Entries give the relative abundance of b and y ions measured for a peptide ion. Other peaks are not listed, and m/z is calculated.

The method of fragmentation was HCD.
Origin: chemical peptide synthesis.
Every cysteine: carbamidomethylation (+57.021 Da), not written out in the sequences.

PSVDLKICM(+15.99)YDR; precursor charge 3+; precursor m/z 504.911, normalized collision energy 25
mass:175.119 abundance:8 label:y1
mass:185.092 abundance:22 label:b2
mass:284.160 abundance:3 label:b3
mass:377.229 abundance:2 label:b7^2+
mass:380.641 abundance:3 label:y5^2+
mass:399.187 abundance:12 label:b4
mass:437.183 abundance:4 label:y6^2+
mass:453.209 abundance:2 label:y3
mass:501.231 abundance:10 label:y7^2+
mass:512.271 abundance:3 label:b5
mass:557.773 abundance:36 label:y8^2+
mass:600.245 abundance:2 label:y4
mass:615.286 abundance:32 label:y9^2+
mass:640.366 abundance:3 label:b6
mass:664.820 abundance:53 label:y10^2+
mass:669.807 abundance:4 label:b11^2+
mass:708.336 abundance:100 label:y11^2+
mass:760.275 abundance:11 label:y5
mass:873.359 abundance:9 label:y6
mass:1001.454 abundance:2 label:y7

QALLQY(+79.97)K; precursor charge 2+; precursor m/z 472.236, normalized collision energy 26
mass:147.113 abundance:10 label:y1
mass:200.103 abundance:18 label:b2
mass:313.187 abundance:14 label:b3
mass:316.146 abundance:14 label:y4^2+
mass:372.688 abundance:21 label:y5^2+
mass:390.142 abundance:42 label:y2
mass:426.271 abundance:2 label:b4
mass:518.201 abundance:80 label:y3
mass:631.285 abundance:100 label:y4
mass:744.369 abundance:55 label:y5
mass:797.359 abundance:3 label:b6
mass:815.406 abundance:12 label:y6

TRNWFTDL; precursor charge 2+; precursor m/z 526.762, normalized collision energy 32
mass:132.102 abundance:53 label:y1
mass:247.129 abundance:69 label:y2
mass:258.156 abundance:13 label:b2
mass:348.177 abundance:12 label:y3
mass:372.199 abundance:17 label:b3
mass:403.701 abundance:14 label:b6^2+
mass:558.278 abundance:65 label:b4
mass:705.347 abundance:92 label:b5
mass:806.394 abundance:54 label:b6
mass:921.421 abundance:100 label:b7

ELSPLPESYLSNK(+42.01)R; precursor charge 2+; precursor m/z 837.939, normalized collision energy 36
mass:175.119 abundance:5 label:y1
mass:243.134 abundance:7 label:b2
mass:330.166 abundance:3 label:b3
mass:345.224 abundance:2 label:y2
mass:427.219 abundance:3 label:b4
mass:459.267 abundance:3 label:y3
mass:546.299 abundance:14 label:y4
mass:568.291 abundance:14 label:y9^2+
mass:624.833 abundance:1 label:y10^2+
mass:659.383 abundance:11 label:y5
mass:822.447 abundance:10 label:y6
mass:909.479 abundance:31 label:y7
mass:1038.521 abundance:14 label:y8
mass:1135.574 abundance:100 label:y9
mass:1248.658 abundance:6 label:y10
mass:1345.711 abundance:14 label:y11
mass:1432.743 abundance:3 label:y12

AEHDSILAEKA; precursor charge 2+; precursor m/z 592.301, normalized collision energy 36
mass:201.087 abundance:19 label:b2
mass:218.150 abundance:97 label:y2
mass:338.146 abundance:55 label:b3
mass:347.193 abundance:16 label:y3
mass:418.230 abundance:22 label:y4
mass:453.173 abundance:40 label:b4
mass:492.261 abundance:33 label:y9^2+
mass:531.314 abundance:16 label:y5
mass:540.205 abundance:80 label:b5
mass:547.777 abundance:10 label:b10^2+
mass:653.289 abundance:80 label:b6
mass:731.430 abundance:14 label:y7
mass:766.373 abundance:100 label:b7
mass:837.410 abundance:42 label:b8
mass:846.457 abundance:33 label:y8
mass:966.453 abundance:18 label:b9

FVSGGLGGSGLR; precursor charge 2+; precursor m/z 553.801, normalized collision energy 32
mass:175.119 abundance:4 label:y1
mass:247.144 abundance:13 label:b2
mass:334.176 abundance:2 label:b3
mass:345.224 abundance:1 label:y3
mass:489.278 abundance:4 label:y5
mass:546.299 abundance:25 label:y6
mass:659.383 abundance:6 label:y7
mass:716.405 abundance:8 label:y8
mass:773.426 abundance:17 label:y9
mass:860.458 abundance:100 label:y10
mass:959.527 abundance:4 label:y11